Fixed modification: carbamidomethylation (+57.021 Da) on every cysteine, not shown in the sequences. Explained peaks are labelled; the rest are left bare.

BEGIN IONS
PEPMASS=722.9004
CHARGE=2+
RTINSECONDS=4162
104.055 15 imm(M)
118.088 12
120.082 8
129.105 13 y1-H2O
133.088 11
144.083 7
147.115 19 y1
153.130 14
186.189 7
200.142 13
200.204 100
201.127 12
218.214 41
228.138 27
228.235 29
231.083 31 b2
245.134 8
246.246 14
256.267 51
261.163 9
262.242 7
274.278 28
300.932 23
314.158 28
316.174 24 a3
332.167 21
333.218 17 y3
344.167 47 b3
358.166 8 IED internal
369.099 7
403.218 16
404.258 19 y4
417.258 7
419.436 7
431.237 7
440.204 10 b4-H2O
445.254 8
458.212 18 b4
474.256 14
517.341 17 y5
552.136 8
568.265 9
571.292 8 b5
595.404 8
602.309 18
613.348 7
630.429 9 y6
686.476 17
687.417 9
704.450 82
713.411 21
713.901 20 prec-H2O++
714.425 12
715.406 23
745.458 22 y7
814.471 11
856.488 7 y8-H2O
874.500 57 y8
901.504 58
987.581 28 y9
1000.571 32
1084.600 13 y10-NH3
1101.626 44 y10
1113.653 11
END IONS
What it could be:
1. [+27.9949]-MALNIEDIIASVK: 0.85
2. none of these: 0.15
Mass error: +15.2 ppm
Intensity explained: 34%
Bonds covered: 10 of 12
From protein: Large ribosomal subunit protein bL12 (rplL, A0A1D2L462)
Residues the ladder does not order: M1-A2, S11-V12

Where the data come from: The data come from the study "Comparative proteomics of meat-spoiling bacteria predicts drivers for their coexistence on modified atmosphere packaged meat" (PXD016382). Experimental condition: material: bacterial cells; medium: meat simulation medium; time: exponential growth phase. The peptides come from proteins digested with trypsin. Instrument used: Q Exactive HF-X. Fragmentation used: HCD.